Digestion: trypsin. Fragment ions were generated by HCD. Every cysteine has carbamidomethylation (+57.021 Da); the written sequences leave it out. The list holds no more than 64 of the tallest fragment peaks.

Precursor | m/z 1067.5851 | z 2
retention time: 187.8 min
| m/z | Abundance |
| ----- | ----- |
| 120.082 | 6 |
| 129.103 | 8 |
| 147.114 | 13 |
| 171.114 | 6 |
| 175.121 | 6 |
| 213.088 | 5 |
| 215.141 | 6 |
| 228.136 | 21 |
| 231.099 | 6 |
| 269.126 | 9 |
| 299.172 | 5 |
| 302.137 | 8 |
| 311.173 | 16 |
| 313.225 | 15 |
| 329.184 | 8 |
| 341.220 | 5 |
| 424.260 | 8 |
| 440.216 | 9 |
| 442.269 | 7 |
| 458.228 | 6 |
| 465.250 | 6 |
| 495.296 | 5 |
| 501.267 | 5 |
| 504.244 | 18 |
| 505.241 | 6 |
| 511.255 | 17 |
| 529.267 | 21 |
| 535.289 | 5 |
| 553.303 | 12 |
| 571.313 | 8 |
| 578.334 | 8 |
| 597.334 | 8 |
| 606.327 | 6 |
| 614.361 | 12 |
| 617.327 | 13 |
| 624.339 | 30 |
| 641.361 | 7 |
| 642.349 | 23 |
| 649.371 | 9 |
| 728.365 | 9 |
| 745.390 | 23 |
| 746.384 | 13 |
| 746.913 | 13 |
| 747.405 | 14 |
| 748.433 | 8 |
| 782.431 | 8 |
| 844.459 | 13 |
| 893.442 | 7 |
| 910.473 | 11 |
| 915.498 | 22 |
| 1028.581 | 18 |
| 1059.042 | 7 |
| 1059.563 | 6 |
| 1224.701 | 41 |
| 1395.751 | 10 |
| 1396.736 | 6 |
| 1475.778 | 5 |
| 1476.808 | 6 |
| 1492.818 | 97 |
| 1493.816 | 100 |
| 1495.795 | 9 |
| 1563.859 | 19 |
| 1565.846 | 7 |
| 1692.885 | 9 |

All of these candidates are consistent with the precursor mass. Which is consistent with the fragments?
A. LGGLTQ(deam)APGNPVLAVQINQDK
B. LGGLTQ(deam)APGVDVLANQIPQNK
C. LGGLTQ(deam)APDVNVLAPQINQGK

(A)

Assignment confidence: very strong
Annotation:
m/z 129.103: y1-H2O
m/z 147.114: y1
m/z 171.114: b2
m/z 213.088: internal-TQ(deam)-H2O
m/z 215.141: internal-LT
m/z 228.136: b3
m/z 231.099: internal-TQ(deam)
m/z 269.126: internal-PGN
m/z 299.172: internal-AVQ
m/z 302.137: internal-TQ(deam)A
m/z 311.173: internal-NPV
m/z 313.225: a4
m/z 329.184: internal-GGLT
m/z 341.220: b4
m/z 424.260: b5-H2O
m/z 442.269: b5
m/z 465.250: internal-PGNPV
m/z 504.244: y4
m/z 553.303: b6-H2O
m/z 571.313: b6
m/z 578.334: internal-PGNPVL
m/z 617.327: y5
m/z 624.339: b7-H2O
m/z 642.349: b7
m/z 728.365: y6-NH3
m/z 745.390: y6
m/z 746.913: y14++
m/z 782.431: y15++
m/z 844.459: y7
m/z 893.442: b10-NH3
m/z 910.473: b10
m/z 915.498: y8
m/z 1028.581: y9
m/z 1224.701: y11
m/z 1492.818: y14
m/z 1493.816: y14 13C
m/z 1563.859: y15